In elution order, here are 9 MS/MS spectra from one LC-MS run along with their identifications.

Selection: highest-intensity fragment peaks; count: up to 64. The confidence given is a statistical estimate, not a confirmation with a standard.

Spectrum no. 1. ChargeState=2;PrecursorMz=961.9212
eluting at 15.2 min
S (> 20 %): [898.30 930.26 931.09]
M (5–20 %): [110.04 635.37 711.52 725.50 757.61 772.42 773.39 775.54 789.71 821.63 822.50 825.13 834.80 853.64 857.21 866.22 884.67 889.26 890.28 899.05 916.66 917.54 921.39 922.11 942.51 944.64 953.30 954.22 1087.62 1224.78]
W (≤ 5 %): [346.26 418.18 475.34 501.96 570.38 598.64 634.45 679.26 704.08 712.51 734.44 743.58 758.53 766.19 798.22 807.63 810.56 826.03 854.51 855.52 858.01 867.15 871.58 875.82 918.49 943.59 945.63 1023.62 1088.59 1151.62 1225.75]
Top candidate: M[+15.9949]RVC[+57.0215]VM[+15.9949]GDAVHC[+57.0215]EQAK (prob. 90%)
PTMs: oxidation on M1, carbamidomethylation on C4, oxidation on M6 and carbamidomethylation on C12
Explained intensity: 19%
Organism: Toxoplasma gondii
Fragment assignments: {"853.64": "b14++ or y7-H2O+", "789.71": "b13++", "889.26": "b15++", "772.42": "y6+", "635.37": "y5+", "942.51": "y8+", "110.04": "imm H", "773.39": "y6+ iso1", "634.45": "a5+", "475.34": "y4+", "943.59": "y8+ iso1", "871.58": "y7+", "810.56": "y14++", "346.26": "y3+", "1151.62": "b10+"}

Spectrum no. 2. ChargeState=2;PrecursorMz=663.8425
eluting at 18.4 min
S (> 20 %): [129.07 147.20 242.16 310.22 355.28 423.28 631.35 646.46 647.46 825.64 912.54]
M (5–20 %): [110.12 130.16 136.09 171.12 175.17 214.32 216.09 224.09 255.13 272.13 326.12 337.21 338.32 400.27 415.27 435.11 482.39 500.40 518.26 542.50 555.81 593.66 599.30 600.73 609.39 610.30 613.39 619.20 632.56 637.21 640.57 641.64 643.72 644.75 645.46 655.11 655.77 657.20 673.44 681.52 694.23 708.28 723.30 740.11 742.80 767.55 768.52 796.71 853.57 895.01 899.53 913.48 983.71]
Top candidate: AGSQASGSAGAPLPR (prob. 99%)
PTMs: none
Explained intensity: 28%
Organism: Toxoplasma gondii
Fragment assignments: {"646.46": "b8+", "912.54": "y10+", "825.64": "y9+", "129.07": "b2+", "983.71": "y11+", "655.11": "parent-H2O++", "913.48": "y10+ iso1", "175.17": "y1+", "482.39": "y4+", "681.52": "y7+", "216.09": "b3+", "415.27": "b5+", "326.12": "b4-H2O+", "272.13": "y2+", "610.30": "y6+"}

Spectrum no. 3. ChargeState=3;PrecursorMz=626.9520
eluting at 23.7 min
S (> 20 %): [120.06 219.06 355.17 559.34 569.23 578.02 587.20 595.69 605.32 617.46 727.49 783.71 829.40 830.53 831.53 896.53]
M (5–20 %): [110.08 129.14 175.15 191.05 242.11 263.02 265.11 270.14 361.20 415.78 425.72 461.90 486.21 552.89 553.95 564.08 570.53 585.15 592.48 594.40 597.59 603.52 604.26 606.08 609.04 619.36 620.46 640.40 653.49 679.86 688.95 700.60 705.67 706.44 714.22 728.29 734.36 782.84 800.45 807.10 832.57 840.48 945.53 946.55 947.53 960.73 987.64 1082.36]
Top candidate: M[+15.9949]ASEQGGSQFLSAGHEAR (prob. 90%)
PTMs: oxidation on M1
Explained intensity: 28%
Organism: Toxoplasma gondii
Fragment assignments: {"578.02": "y17+++", "830.53": "y16++", "727.49": "y7+", "219.06": "b2+", "569.23": "y5+", "640.40": "y6+", "840.48": "y8+", "191.05": "a2+", "987.64": "y9+", "175.15": "y1+", "110.08": "imm H", "728.29": "y7+ iso1"}

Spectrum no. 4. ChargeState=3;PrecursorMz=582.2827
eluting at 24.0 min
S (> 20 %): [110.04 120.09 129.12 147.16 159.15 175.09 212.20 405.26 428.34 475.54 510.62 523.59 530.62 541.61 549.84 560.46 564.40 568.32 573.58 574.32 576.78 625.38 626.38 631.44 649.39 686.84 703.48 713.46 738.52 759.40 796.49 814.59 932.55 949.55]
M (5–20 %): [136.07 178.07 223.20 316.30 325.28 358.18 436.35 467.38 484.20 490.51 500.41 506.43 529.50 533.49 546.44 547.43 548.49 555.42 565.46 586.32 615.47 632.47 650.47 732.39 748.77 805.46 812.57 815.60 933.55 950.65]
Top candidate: FKGTNTM[+15.9949]PNIGYGSNK (prob. 99%)
PTMs: oxidation on M7
Explained intensity: 41%
Organism: Toxoplasma gondii
Fragment assignments: {"625.38": "y6+", "129.12": "y1-H2O+", "949.55": "y9+", "649.39": "b6+", "631.44": "b6-H2O+", "405.26": "y4+", "568.32": "y5+", "120.09": "imm F", "796.49": "b7+", "626.38": "y6+ iso1", "475.54": "y9++", "738.52": "y7+", "147.16": "y1+", "932.55": "y9-NH3+", "950.65": "y9+ iso1", "325.28": "b6++", "632.47": "b6-H2O+ iso1", "650.47": "b6+ iso1", "136.07": "imm Y"}

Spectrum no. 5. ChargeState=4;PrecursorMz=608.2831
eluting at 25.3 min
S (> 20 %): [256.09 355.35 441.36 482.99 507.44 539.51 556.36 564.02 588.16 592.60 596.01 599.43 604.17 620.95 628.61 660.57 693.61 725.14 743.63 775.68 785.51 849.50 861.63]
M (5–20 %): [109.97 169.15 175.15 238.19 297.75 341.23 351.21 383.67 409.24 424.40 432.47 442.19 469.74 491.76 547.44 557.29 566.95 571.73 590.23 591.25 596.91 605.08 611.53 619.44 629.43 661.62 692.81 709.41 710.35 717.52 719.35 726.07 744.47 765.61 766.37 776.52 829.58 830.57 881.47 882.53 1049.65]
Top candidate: HRDQGDGDTEELTELQQM[+15.9949]RR (prob. 99%)
PTMs: oxidation on M18
Explained intensity: 43%
Organism: Toxoplasma gondii
Fragment assignments: {"604.17": "parent-H2O++++", "441.36": "b8++", "660.57": "y10++", "355.35": "b6++", "725.14": "y11++", "588.16": "y4-H2O+", "775.68": "y12++", "596.01": "y9++", "861.63": "y14++", "539.51": "y8++", "620.95": "b11++", "556.36": "b10++", "709.41": "b6+", "547.44": "b10-H2O++", "383.67": "b7++", "424.40": "y6++", "881.47": "b8+", "297.75": "b5++", "491.76": "b9++", "175.15": "y1+", "710.35": "b6+ iso1", "409.24": "b3+"}

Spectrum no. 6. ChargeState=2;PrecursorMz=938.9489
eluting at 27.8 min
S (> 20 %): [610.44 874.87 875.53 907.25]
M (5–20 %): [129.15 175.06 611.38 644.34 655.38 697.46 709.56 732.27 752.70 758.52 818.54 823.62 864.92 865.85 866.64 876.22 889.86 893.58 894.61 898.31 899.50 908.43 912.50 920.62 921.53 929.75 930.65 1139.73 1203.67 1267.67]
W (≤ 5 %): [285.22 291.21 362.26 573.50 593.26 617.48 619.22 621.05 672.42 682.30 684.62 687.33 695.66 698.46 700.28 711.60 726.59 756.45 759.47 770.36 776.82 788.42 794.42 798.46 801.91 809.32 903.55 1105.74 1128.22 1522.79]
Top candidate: RQPLDSPVM[+15.9949]EAQM[+15.9949]AGSK (prob. 99%)
PTMs: oxidation on M9 and oxidation on M13
Explained intensity: 21%
Organism: Toxoplasma gondii
Fragment assignments: {"610.44": "b5+", "875.53": "b8-H2O+", "929.75": "parent-H2O++", "697.46": "b6+", "893.58": "b8+", "1267.67": "y12+", "611.38": "b5+ iso1", "362.26": "y4+", "291.21": "y3+", "285.22": "b2+", "794.42": "b7+", "593.26": "b5-NH3+", "698.46": "b6+ iso1"}

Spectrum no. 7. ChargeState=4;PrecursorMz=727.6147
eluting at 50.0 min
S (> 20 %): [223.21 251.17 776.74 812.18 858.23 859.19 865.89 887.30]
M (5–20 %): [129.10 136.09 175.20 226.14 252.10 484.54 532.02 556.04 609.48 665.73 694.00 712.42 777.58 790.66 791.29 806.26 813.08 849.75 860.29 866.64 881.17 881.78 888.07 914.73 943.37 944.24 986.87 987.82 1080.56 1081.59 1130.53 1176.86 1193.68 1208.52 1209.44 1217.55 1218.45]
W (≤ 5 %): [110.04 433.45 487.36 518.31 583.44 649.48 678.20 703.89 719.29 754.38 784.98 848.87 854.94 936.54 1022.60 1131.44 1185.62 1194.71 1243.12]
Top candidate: TGAQHGPSEASGLYTPQDRLPQEAQIR (prob. 90%)
PTMs: none
Explained intensity: 21%
Organism: Toxoplasma gondii
Fragment assignments: {"858.23": "y14++", "776.74": "y13++", "943.37": "y16++", "986.87": "y17++", "1080.56": "b12+", "136.09": "imm Y", "556.04": "y9++", "175.20": "y1+", "1081.59": "b12+ iso1", "914.73": "y15++", "1193.68": "b13+", "110.04": "imm H", "1194.71": "b13+ iso1", "487.36": "y4+", "649.48": "b7+"}

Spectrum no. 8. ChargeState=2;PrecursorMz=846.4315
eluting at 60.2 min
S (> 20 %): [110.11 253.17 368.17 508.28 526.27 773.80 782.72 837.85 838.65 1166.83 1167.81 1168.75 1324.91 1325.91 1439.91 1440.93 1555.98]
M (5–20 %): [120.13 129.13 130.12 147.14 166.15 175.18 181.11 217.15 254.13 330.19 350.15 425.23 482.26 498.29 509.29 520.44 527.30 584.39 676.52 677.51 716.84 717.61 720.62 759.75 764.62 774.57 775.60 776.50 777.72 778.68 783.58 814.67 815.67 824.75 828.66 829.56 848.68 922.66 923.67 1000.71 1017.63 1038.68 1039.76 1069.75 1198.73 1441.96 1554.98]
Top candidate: HDDGTPFFVRPYIK (prob. 99%)
PTMs: none
Explained intensity: 56%
Organism: Toxoplasma gondii
Fragment assignments: {"1166.83": "y9+", "1167.81": "y9+ iso1", "837.85": "parent-H2O++", "253.17": "b2+", "526.27": "b5+", "508.28": "b5-H2O+", "1439.91": "y12+", "1324.91": "y11+", "368.17": "b3+", "1325.91": "y11+ iso1", "1554.98": "y13+", "350.15": "b3-H2O+", "509.29": "b5-H2O+ iso1", "498.29": "a5+", "676.52": "y5+", "922.66": "y7+", "520.44": "y4+", "425.23": "b4+", "527.30": "b5+ iso1", "775.60": "y6+", "147.14": "y1+", "129.13": "y1-H2O+", "720.62": "y12++", "1069.75": "y8+", "677.51": "y5+ iso1", "923.67": "y7+ iso1", "120.13": "imm F"}

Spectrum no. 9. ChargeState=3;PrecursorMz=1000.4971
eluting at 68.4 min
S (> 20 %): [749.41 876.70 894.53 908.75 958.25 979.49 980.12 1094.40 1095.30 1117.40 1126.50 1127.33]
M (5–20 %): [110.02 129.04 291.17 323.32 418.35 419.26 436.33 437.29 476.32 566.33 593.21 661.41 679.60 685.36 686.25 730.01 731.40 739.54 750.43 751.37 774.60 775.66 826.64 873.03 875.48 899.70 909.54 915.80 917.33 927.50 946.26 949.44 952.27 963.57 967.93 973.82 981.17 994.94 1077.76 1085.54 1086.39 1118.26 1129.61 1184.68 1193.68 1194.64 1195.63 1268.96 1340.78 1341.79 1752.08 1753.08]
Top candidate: VGVGSM[+15.9949]SDPPKIPGLAHFTEHM[+15.9949]LFQGSK (prob. 90%)
PTMs: oxidation on M6 and oxidation on M22
Explained intensity: 36%
Organism: Toxoplasma gondii
Fragment assignments: {"1126.50": "y20++", "749.41": "b8+", "908.75": "y16++", "915.80": "y25+++", "291.17": "y3+", "751.37": "y20+++", "750.43": "b8+ iso1", "774.60": "b22+++", "731.40": "b8-H2O+", "1193.68": "y10+", "963.57": "y8+", "419.26": "y4+", "1340.78": "y11+", "1077.76": "y19++", "739.54": "y12++", "566.33": "y5+", "1341.79": "y11+ iso1", "1184.68": "b12+", "1194.64": "y10+ iso1", "593.21": "b12++", "110.02": "imm H", "826.64": "y7+"}

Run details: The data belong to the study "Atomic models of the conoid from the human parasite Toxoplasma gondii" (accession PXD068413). The specimen is from Toxoplasma gondii. Cryo-EM structures of the Toxoplasma gondii conoid complexes were determined and conoid proteins identified. Proteomics of isolated conoid preparations (gel-separated, pooled sections) supported protein identification; a single run is deposited. The proteins underwent trypsin digestion. Instrument = Orbitrap Eclipse. Low-resolution MS/MS; allow 0.5 m/z on fragment masses.